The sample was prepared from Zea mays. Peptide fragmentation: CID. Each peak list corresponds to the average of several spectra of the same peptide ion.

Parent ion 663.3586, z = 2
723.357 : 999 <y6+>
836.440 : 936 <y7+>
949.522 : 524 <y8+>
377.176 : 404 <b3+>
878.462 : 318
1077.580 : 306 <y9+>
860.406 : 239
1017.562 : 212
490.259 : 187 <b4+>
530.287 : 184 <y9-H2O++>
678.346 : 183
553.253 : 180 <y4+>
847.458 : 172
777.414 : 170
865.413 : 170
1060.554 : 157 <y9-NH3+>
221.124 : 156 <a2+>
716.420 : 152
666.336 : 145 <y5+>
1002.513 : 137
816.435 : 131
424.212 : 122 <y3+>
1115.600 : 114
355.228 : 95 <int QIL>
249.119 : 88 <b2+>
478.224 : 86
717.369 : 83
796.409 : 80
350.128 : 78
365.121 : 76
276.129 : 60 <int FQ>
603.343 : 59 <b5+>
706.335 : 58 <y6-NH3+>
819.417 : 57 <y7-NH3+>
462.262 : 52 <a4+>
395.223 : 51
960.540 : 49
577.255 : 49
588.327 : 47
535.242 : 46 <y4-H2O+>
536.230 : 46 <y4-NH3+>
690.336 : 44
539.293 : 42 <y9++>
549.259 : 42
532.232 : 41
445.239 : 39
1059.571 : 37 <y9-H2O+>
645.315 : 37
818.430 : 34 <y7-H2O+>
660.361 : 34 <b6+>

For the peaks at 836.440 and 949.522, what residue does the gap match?
The spacing comes out at 113.082. That corresponds to leucine or isoleucine (L/I), residue mass 113.084.

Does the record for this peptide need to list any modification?
No reportable modification.

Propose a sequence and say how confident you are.
TFQILGLENYK
How sure: 99%

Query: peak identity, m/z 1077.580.
Assignment for m/z 1077.580: y9+, i.e. the last 9 residues (QILGLENYK), charge 1+.

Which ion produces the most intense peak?
m/z 723.357 is labelled y6+, which refers to the last 6 residues (GLENYK), charge 1+.

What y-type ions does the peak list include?
y3, y4, y5, y6, y7, y8 and y9.